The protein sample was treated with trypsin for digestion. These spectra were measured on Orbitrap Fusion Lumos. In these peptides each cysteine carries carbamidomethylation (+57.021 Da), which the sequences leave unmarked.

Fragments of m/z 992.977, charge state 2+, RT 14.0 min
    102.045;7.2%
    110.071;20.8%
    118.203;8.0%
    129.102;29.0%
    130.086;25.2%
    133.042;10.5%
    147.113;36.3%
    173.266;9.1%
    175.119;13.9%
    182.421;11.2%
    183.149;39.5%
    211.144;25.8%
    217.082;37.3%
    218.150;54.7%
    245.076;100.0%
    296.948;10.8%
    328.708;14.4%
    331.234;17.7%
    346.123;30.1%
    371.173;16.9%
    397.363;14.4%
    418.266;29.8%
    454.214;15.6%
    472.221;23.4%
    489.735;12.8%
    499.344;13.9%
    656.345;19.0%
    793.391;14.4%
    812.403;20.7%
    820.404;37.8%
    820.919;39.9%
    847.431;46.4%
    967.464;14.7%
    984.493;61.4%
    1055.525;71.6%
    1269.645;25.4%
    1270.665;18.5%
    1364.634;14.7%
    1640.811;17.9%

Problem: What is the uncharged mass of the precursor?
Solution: (m/z − 1.00728) × 2 = 1983.939 Da.

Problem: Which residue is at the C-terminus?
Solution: Lysine (K)

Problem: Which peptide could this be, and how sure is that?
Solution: DETPLCTIAHWQDSLAK (high, 99%)

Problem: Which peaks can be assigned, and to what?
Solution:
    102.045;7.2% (?)
    110.071;20.8% (immonium H)
    118.203;8.0% (?)
    129.102;29.0% (y1-H2O)
    130.086;25.2% (y1-NH3)
    133.042;10.5% (immonium C(cam))
    147.113;36.3% (y1)
    173.266;9.1% (?)
    175.119;13.9% (?)
    182.421;11.2% (?)
    183.149;39.5% (int. PL-CO)
    211.144;25.8% (int. PL)
    217.082;37.3% (a2)
    218.150;54.7% (y2)
    245.076;100.0% (b2)
    296.948;10.8% (?)
    328.708;14.4% (?)
    331.234;17.7% (y3)
    346.123;30.1% (b3)
    371.173;16.9% (int. PLC)
    397.363;14.4% (?)
    418.266;29.8% (y4)
    454.214;15.6% (?)
    472.221;23.4% (int. TPLC)
    489.735;12.8% (?)
    499.344;13.9% (?)
    656.345;19.0% (int. PLCTIA)
    793.391;14.4% (?)
    812.403;20.7% (?)
    820.404;37.8% (?)
    820.919;39.9% (?)
    847.431;46.4% (y7)
    967.464;14.7% (y8-NH3)
    984.493;61.4% (y8)
    1055.525;71.6% (y9)
    1269.645;25.4% (?)
    1270.665;18.5% (?)
    1364.634;14.7% (?)
    1640.811;17.9% (?)

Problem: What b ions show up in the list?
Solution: b2 and b3.

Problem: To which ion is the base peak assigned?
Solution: m/z 245.076 corresponds to b2, i.e. the first 2 residues (DE), charge 1+.